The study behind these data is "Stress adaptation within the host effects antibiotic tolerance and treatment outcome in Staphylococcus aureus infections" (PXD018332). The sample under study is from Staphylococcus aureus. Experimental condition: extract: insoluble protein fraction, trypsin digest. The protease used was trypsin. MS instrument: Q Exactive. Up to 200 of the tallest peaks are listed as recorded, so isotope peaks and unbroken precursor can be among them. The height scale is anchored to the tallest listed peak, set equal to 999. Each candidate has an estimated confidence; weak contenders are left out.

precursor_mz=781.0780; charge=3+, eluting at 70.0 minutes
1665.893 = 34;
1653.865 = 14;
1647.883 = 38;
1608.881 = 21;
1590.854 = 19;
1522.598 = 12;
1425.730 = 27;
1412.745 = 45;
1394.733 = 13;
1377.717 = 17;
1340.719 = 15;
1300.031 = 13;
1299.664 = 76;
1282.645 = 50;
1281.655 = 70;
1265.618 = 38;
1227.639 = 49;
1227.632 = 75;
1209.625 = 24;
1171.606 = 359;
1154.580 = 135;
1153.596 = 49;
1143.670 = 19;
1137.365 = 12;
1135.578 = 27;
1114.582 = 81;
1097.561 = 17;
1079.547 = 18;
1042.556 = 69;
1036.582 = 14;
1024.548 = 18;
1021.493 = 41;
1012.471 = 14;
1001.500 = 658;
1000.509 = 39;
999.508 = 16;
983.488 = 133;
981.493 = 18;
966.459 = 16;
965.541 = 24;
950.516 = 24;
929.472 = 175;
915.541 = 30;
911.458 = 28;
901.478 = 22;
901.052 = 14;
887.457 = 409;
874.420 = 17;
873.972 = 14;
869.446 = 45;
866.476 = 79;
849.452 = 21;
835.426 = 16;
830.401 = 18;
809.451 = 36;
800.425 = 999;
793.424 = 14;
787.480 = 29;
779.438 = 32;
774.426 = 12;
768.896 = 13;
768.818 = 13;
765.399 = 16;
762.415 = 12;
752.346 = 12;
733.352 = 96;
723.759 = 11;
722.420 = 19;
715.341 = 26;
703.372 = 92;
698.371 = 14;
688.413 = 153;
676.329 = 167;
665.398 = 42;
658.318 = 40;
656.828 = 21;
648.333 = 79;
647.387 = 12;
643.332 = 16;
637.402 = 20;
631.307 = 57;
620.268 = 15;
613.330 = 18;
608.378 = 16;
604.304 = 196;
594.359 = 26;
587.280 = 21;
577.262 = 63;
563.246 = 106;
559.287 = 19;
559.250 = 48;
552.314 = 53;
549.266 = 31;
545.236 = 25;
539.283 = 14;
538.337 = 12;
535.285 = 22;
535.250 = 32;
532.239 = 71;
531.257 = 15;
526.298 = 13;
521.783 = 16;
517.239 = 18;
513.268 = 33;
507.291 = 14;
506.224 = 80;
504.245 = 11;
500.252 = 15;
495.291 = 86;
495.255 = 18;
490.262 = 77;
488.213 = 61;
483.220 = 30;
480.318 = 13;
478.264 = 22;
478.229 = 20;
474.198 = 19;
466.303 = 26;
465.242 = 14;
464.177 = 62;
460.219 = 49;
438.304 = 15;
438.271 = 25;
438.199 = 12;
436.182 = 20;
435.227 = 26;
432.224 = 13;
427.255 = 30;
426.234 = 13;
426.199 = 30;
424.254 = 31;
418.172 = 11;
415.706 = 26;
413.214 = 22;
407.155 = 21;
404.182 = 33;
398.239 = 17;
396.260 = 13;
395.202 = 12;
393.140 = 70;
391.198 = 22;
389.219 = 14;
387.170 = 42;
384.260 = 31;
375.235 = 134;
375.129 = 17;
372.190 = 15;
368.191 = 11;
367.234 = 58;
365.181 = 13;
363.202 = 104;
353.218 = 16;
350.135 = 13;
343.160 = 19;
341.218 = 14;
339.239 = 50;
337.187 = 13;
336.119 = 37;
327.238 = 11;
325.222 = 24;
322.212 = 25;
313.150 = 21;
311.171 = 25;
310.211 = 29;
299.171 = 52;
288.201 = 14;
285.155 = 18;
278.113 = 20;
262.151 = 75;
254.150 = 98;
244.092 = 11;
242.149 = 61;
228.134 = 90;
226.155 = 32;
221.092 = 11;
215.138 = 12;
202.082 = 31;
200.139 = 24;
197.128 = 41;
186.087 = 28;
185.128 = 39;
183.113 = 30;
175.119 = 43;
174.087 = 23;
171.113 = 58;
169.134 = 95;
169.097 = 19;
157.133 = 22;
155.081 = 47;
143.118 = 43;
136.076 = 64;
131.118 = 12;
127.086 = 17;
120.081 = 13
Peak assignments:
m/z 127.09: internal GP-CO
m/z 136.08: Imm-Y
m/z 143.12: a2
m/z 155.08: internal GP
m/z 169.13: internal PV-CO
m/z 171.11: b2
m/z 174.09: internal NS-CO
m/z 175.12: y1
m/z 186.09: internal QG
m/z 197.13: internal PV
m/z 200.14: a3
m/z 202.08: internal NS
m/z 221.09: internal GY
m/z 228.13: b3
m/z 242.15: internal LQ
m/z 254.15: internal VGP
m/z 262.15: y2
m/z 278.11: internal GGY
m/z 285.16: internal GLN
m/z 299.17: internal LQG
m/z 310.21: internal PVL
m/z 311.17: internal PVN
m/z 336.12: internal GYD
m/z 341.22: internal VLQ
m/z 343.16: internal NDL
m/z 350.14: internal YDA
m/z 353.22: internal VGPV
m/z 363.20: a4
m/z 367.23: internal GPVL
m/z 372.19: internal GLNS
m/z 375.24: y3
m/z 391.20: b4
m/z 393.14: internal GGYD
m/z 398.24: internal VLQG
m/z 407.16: internal GYDA
m/z 413.21: internal QGLN
m/z 426.20: internal PVND
m/z 435.23: y8-H2O^2
m/z 438.27: internal PVLQ
m/z 478.23: a5
m/z 488.21: b5-H2O
m/z 490.26: y4
m/z 495.29: internal PVLQG
m/z 506.22: b5
m/z 539.28: internal PVNDL
m/z 549.27: a6
m/z 559.25: b6-H2O
m/z 577.26: b6
m/z 587.28: y5-NH3
m/z 604.30: y5
m/z 608.38: internal PVLQGL
m/z 648.33: a7
m/z 658.32: b7-H2O
m/z 676.33: b7
m/z 698.37: y13-NH3^2
m/z 703.37: y6
m/z 715.34: b8-H2O
m/z 733.35: b8
m/z 800.43: y7
m/z 830.40: b9
m/z 869.45: y8-H2O
m/z 873.97: y17-H2O^2
m/z 887.46: y8
m/z 901.48: a10
m/z 911.46: b10-H2O
m/z 929.47: b10
m/z 983.49: y9-H2O
m/z 1001.50: y9
m/z 1024.55: b11-H2O
m/z 1042.56: b11
m/z 1097.56: y10-NH3
m/z 1114.58: y10
m/z 1153.60: b12-NH3
m/z 1154.58: y11-NH3
m/z 1171.61: y11
m/z 1209.63: b13-H2O
m/z 1227.64: b13
m/z 1281.66: y12-H2O
m/z 1299.66: y12
m/z 1340.72: b14
m/z 1394.73: y13-H2O
m/z 1412.75: y13
m/z 1590.85: y15-H2O
m/z 1608.88: y15
m/z 1647.88: y16-H2O
m/z 1665.89: y16
Match: LGGYDAVGPVLQGLNSPVNDLSR
Conf.: confident, 99%
Alternative assignments: -
PTMs: none | Chemical formula: C102H165N29O34 | Explained intensity: 70% | Cleavages seen: 21 of 22 | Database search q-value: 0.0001 | From protein: Phosphate acetyltransferase (pta, P65862) | Position in protein: 286-308 | Residues the ladder does not order: L1-G2